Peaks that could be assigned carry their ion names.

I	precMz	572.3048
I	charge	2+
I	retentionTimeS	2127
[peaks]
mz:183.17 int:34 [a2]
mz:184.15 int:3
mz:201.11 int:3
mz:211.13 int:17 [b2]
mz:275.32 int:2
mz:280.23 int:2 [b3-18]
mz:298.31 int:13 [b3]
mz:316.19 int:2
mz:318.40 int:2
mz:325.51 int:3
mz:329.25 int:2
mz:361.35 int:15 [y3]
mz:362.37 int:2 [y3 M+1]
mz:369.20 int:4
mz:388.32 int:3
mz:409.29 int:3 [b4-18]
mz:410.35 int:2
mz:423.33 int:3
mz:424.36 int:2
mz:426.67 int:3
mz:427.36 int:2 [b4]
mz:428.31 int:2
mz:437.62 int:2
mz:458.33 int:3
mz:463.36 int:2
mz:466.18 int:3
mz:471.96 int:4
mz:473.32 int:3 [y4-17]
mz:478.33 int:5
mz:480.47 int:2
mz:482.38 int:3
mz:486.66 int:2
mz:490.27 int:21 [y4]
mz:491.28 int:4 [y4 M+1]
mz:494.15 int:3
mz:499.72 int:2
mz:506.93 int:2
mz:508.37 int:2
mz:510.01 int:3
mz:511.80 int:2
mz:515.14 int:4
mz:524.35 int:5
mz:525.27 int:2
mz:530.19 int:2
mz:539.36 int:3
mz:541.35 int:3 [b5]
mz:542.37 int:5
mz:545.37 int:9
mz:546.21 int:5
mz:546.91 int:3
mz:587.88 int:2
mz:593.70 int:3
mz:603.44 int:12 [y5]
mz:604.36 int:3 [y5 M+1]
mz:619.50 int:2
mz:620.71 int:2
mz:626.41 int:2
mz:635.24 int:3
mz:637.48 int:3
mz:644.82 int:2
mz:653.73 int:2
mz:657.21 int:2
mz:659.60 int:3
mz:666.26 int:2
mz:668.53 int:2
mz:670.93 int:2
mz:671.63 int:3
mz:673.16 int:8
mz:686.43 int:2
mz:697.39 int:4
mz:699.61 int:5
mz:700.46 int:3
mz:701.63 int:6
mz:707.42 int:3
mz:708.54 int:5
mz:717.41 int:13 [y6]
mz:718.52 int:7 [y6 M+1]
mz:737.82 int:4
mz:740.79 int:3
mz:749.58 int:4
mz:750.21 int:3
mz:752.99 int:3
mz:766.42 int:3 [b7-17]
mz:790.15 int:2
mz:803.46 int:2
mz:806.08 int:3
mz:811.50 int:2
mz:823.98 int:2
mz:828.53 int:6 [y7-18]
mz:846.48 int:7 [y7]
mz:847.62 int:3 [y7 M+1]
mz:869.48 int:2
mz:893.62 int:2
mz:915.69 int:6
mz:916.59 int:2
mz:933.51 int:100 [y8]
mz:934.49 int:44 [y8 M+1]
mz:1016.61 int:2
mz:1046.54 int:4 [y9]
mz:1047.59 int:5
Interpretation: PISENLESVR
Reliability: 99%
Chemical formula: C48H82N14O18
Calculated mass: 1142.5932 Da
Precursor mass error: +1.7 ppm
Matched intensity: 58%
Bonds covered: 7 of 9
Precursor neutral mass: 1142.595 Da

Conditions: The sample derives from Sus scrofa domesticus. Experimental condition: strain: Pietrain; material: epididymal spermatozoa; health: mature fertile; fraction: gel band 14; extract: SDS extraction, SDS-PAGE in-gel tryptic digest. For digestion, trypsin was used. MS/MS on LTQ Orbitrap Velos, fragmentation by CID. MS2 resolution: low (0.5 m/z tolerance).